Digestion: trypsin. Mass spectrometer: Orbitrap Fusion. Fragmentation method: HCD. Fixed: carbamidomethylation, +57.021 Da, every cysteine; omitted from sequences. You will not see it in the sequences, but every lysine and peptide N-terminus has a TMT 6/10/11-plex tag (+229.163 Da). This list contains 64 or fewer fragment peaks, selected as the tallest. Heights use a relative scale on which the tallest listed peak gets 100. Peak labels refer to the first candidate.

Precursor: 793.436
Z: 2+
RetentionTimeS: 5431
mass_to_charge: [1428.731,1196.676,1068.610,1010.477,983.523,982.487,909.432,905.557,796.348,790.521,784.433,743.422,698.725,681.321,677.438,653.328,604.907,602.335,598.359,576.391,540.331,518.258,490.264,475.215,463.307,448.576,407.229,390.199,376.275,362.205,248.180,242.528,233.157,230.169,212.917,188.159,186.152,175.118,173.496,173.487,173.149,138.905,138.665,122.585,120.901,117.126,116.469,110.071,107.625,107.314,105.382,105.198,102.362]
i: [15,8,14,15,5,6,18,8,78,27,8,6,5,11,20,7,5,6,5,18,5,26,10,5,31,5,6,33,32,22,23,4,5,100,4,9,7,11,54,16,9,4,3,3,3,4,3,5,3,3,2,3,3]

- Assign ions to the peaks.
  y1 +K 376.275
y2 +S 463.307
y3 +L 576.391
y4 +T 677.438
y5 +L 790.521
y6 +D 905.557
y7 +Y 1068.610
y8 +Q 1196.676
b1 +C 390.199
b2 +Q 518.258
b3 +Y 681.321
b4 +D 796.348
b5 +L 909.432
b6 +T 1010.477
a1 362.205
a2 490.264
a3 653.328
a6 982.487
p-H2O++ 784.433
intact tag 230.169

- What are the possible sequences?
  CQYDLTLSK
Conf.: high, 99%

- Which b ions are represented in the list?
  b1, b2, b3, b4, b5 and b6.

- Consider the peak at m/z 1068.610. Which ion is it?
  The annotation at m/z 1068.610 is y7, which stands for the last 7 residues (YDLTLSK), charge 1+.